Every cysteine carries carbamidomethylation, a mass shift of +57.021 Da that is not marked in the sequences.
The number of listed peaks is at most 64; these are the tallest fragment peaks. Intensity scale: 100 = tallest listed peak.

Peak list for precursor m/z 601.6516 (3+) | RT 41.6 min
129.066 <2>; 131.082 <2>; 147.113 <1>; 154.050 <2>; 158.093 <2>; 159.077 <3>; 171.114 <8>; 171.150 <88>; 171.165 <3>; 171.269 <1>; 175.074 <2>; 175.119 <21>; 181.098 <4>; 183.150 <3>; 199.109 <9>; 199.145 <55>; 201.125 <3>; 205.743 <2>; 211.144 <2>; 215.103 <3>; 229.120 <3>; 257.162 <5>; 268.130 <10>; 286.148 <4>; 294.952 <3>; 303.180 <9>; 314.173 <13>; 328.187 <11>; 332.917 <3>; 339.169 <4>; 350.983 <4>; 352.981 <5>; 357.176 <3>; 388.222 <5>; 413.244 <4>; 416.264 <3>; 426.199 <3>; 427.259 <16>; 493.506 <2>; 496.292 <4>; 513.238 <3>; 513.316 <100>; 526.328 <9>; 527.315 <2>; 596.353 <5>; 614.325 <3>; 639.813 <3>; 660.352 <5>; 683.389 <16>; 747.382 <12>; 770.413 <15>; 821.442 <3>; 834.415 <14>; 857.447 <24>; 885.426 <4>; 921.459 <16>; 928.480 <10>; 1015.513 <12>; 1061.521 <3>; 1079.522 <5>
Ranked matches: {"VVVDLPTSASSSM[Oxidation]PLQR": "high"}
Modified residues: oxidation on M13 | Formula: C76H131N21O27S | Monoisotopic mass: 1801.9244 Da | Precursor error: +4.7 ppm | Organism: Homo sapiens | Measured neutral mass: 1801.933 Da | Stretches of unproven order: V3-D4, P6-T7, S8-A9
Interpreted peaks: y4 at 513.316; a2 at 171.150; b2 at 199.145; y8-64 at 857.447; y1 at 175.119; internal VVDL at 427.259; y8 at 921.459; y6-64 at 683.389; y7 at 834.415; internal VVD at 314.173; y6 at 747.382; internal VDL at 328.187; b5 at 526.328; y2 at 303.180; internal PT at 199.109; internal PT-28 at 171.114; y5-64 at 596.353; y4^2 at 257.162; y5 at 660.352; y10 at 1079.522; y4-17 at 496.292; b4 at 413.244; internal PT-18 at 181.098; y2-17 at 286.148; y3 at 416.264; internal SA at 159.077; y10-18 at 1061.521; internal DL-28 at 201.125; internal VD at 215.103; internal PTSA at 357.176; internal DL at 229.120; internal LP-28 at 183.150; y1-17 at 158.093; internal SS at 175.074; internal LP at 211.144; internal SA-28 at 131.082

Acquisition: The sample material stems from Homo sapiens. Proteolysis was carried out with trypsin. Fragmentation used: HCD.